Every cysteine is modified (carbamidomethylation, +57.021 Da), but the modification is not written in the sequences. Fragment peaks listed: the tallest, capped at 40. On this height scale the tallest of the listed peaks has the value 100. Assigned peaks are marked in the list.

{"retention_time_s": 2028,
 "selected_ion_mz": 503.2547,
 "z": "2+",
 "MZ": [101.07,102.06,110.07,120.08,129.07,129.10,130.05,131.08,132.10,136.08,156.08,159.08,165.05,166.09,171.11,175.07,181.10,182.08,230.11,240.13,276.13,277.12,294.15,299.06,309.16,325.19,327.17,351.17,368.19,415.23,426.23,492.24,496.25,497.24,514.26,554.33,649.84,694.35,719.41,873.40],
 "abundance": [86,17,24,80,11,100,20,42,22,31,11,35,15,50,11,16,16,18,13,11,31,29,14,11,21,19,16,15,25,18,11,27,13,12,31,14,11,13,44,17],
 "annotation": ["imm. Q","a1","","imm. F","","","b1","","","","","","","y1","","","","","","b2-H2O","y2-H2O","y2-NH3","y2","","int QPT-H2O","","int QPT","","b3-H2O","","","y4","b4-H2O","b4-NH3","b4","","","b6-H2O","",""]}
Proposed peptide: [Acetyl]-SKQQPTQF
Probability: 0.99
Modified residues: acetylation on the N-terminus | Calculated mass: 1004.4927 Da | Bonds covered: 4 of 7 | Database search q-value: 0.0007 | Protein match: Septin-2 (SEPTIN2, Q15019) | Organism: Homo sapiens | Measured neutral mass: 1004.495 Da | Order not shown by the fragments: K2-Q4, P5-T6

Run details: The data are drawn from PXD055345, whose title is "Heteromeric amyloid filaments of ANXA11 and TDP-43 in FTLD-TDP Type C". The sample was obtained from Homo sapiens. Experimental condition: material: prefrontal cortex, sarkosyl-insoluble filament extract; clinical group: FTLD-TDP type C; extract: sarkosyl-insoluble, chymotrypsin digest; fraction: 1. The peptides result from digestion with chymotrypsin. Acquisition: HCD on Q Exactive Plus.